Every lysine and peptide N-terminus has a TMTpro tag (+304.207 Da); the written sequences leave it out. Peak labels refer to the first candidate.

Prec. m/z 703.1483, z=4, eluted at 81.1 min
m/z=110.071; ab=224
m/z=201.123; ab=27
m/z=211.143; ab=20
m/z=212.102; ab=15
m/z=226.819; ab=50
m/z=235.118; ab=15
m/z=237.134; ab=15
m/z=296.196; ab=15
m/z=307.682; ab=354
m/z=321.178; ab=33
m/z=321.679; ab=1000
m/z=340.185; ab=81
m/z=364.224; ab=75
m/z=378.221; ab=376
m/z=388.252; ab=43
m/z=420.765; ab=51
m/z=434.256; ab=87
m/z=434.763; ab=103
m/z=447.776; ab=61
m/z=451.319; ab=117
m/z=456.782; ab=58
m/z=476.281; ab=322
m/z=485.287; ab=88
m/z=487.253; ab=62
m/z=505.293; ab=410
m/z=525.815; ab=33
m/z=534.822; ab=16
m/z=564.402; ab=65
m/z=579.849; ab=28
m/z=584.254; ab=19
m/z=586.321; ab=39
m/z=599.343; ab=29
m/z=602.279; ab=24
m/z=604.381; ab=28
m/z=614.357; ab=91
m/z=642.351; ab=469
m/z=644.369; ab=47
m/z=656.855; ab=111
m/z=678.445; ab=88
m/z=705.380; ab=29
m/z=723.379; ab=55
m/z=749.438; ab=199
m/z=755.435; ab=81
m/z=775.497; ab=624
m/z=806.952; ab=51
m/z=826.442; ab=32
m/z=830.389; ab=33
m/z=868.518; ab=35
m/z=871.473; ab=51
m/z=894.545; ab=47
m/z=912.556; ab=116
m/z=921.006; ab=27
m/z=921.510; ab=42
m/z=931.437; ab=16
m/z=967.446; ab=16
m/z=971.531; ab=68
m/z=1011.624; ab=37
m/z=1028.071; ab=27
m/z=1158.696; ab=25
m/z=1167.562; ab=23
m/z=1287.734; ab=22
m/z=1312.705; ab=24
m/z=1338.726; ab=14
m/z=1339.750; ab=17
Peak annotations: 451.319 -> y1+ | 564.402 -> y2+ | 678.445 -> y3+ | 775.497 -> y4+ | 388.252 -> y4++ | 912.556 -> y5+ | 456.782 -> y5++ | 1011.624 -> y6+ | 1158.696 -> y7+ | 579.849 -> y7++ | 1287.734 -> y8+ | 644.369 -> y8++ | 749.438 -> y10++ | 806.952 -> y11++ | 871.473 -> y12++ | 921.006 -> y13++ | 971.531 -> y14++ | 1028.071 -> y15++ | 434.256 -> b1+ | 505.293 -> b2+ | 642.351 -> b3+ | 321.679 -> b3++ | 755.435 -> b4+ | 378.221 -> b4++ | 868.518 -> b5+ | 434.763 -> b5++ | 485.287 -> b6++ | 534.822 -> b7++ | 599.343 -> b8++ | 1312.705 -> b9+ | 656.855 -> b9++ | 705.380 -> b10++ | 826.442 -> b12++ | 476.281 -> b6-H2O++ | 525.815 -> b7-H2O++ | 614.357 -> a3+ | 201.123 -> TV internal | 211.143 -> PI internal | 212.102 -> PN internal | 235.118 -> HP internal | 237.134 -> VH internal | 340.185 -> PIE internal | 487.253 -> PIEF internal | 586.321 -> PIEFV internal | 723.379 -> PIEFVH internal | 110.071 -> Imm-H | 921.510 -> y13++ M+1
Best candidate: EAHIITVEDPIEFVHPNLK (firm, 99%)
Monoisotopic mass: 2808.5671 Da
Explained intensity: 87%
Bond coverage: 18 of 18
Protein's organism: Bdellovibrio bacteriovorus
Neutral mass: 2808.564 Da
Order not fixed by the main ion series: none

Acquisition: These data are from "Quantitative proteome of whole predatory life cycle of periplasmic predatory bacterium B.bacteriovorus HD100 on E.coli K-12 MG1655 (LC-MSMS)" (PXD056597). The sample was taken from Bdellovibrio bacteriovorus HD100. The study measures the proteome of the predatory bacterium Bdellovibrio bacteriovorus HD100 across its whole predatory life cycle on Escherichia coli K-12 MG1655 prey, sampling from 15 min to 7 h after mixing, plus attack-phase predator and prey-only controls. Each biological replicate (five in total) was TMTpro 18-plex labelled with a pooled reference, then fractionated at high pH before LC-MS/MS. Recorded for this sample: strain: HD100 and K-12 MG1655; material: cell pellet; genotype: wild type; medium: Ca/HEPES buffer. The sample was digested using trypsin. The instrument in this experiment was Orbitrap Fusion Lumos.